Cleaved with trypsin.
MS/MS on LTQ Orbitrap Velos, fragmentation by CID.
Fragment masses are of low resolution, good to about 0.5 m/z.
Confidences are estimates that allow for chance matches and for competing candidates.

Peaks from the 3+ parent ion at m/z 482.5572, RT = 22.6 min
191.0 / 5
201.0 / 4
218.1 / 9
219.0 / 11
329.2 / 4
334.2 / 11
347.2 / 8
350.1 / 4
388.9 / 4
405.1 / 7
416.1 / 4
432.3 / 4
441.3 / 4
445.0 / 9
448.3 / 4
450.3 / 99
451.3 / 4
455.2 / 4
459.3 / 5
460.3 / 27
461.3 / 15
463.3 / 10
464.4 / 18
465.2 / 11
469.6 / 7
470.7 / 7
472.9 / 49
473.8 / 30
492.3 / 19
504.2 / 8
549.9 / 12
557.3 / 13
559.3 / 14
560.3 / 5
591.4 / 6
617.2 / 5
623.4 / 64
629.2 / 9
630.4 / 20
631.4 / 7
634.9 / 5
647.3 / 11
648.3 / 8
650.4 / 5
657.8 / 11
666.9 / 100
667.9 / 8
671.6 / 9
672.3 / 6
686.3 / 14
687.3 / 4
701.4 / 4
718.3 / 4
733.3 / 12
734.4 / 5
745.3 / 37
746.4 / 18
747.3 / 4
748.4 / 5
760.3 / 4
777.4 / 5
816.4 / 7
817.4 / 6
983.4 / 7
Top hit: ISM[+15.9949]DPSIEGTHDK
How sure: 99%
Calculated monoisotopic mass: 1444.6504 Da
Explained intensity: 34%
Bond coverage: 8 of 12
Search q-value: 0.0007
Stretches of unproven order: P5-S6, G9-D12
Peak labels: 201.0 is b2, 463.3 is b4, 492.3 is y9 2+, 549.9 is y10 2+, 557.3 is y5, 623.4 is y11 2+, 629.2 is b6-H2O, 647.3 is b6, 650.4 is b12 2+, 657.8 is y12-H2O 2+, 666.9 is y12 2+, 686.3 is y6, 687.3 is y6 iso1, 760.3 is b7, 983.4 is y9